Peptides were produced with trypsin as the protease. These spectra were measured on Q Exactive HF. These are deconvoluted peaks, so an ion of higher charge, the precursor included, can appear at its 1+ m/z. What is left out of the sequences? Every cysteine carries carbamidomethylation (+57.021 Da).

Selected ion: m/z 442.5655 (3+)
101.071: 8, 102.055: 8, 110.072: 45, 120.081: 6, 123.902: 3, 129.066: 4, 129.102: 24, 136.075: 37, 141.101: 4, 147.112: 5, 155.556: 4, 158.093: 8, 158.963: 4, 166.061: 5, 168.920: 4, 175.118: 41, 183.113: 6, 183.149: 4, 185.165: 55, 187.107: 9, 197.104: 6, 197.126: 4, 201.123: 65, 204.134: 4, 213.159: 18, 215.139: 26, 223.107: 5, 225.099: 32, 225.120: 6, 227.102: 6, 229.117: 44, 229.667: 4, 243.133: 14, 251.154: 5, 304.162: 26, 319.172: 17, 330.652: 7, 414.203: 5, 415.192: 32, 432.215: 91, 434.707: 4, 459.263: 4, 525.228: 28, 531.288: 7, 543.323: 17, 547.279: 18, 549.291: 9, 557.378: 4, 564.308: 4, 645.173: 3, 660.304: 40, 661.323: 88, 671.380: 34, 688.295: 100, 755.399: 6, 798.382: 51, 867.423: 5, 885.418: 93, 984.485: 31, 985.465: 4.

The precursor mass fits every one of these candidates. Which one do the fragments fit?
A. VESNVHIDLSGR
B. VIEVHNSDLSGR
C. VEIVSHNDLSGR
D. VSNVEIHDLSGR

Candidate C. Matches among the b and y ions: 5 for A, 6 for B, 9 for C and 4 for D.

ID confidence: secure
Peak identities:
Imm-E	102.055
Imm-H	110.072
y1-NH3	158.093
y1	175.118
internal IV-CO	185.165
internal VS	187.107
internal SH-CO	197.104
a2	201.123
internal IV	213.159
internal EI-CO	215.139
internal SH	225.099
b2	229.117
internal EI	243.133
y3	319.172
y5	547.279
y10^2	549.291
y6	661.323
y7	798.382
y8	885.418
y9	984.485